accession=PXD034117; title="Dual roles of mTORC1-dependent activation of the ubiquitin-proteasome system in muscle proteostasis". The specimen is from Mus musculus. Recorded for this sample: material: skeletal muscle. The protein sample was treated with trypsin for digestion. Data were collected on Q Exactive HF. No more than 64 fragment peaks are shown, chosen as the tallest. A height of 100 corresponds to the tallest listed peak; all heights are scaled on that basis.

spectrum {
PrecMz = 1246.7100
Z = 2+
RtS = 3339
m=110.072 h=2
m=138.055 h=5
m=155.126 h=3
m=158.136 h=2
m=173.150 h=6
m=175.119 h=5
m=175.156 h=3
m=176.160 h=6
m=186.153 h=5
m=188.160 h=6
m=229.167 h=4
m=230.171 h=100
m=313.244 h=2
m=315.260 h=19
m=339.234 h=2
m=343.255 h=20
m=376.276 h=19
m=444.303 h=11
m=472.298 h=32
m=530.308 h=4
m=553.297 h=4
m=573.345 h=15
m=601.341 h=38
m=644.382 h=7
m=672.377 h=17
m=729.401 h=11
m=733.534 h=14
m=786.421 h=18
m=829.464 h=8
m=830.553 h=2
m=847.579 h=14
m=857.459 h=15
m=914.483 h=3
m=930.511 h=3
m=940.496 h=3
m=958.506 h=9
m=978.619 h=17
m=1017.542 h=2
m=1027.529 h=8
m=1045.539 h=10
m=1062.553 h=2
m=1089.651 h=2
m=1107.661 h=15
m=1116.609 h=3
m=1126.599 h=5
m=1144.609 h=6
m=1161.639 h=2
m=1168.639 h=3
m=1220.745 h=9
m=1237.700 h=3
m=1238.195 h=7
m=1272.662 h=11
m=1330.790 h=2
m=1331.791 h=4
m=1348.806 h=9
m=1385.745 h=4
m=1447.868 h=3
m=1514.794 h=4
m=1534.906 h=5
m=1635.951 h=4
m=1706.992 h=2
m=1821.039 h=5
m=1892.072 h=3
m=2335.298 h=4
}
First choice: [+229.1629]-LEEAGGATSVQIEMNK[+229.1629]K[+229.1629]
Est. probability: 0.99
Error: +5.2 ppm
Explained intensity: 87%
Bond coverage: 16 of 16
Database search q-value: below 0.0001
Order not fixed by the main ion series: none
Peak identities: 230.17: intact tag | 315.26: a(1) | 343.26: b(1) | 376.28: y(1) | 444.30: a(2) | 472.30: b(2) | 573.35: a(3) | 601.34: b(3) | 644.38: a(4) | 672.38: b(4) | 729.40: b(5) | 733.53: y(2) | 786.42: b(6) | 829.46: a(7) | 830.55: y(3)-NH3 | 847.58: y(3) | 857.46: b(7) | 930.51: a(8) | 940.50: b(8)-H2O | 958.51: b(8) | 978.62: y(4) | 1017.54: a(9) | 1027.53: b(9)-H2O | 1045.54: b(9) | 1089.65: y(5)-H2O | 1107.66: y(5) | 1116.61: a(10) | 1126.60: b(10)-H2O | 1144.61: b(10) | 1220.75: y(6) | 1237.70: precursor-H2O++ | 1238.20: precursor-NH3++ | 1272.66: b(11) | 1330.79: y(7)-H2O | 1348.81: y(7) | 1385.75: b(12) | 1447.87: y(8) | 1514.79: b(13) | 1534.91: y(9) | 1635.95: y(10) | 1706.99: y(11) | 1821.04: y(13) | 1892.07: y(14)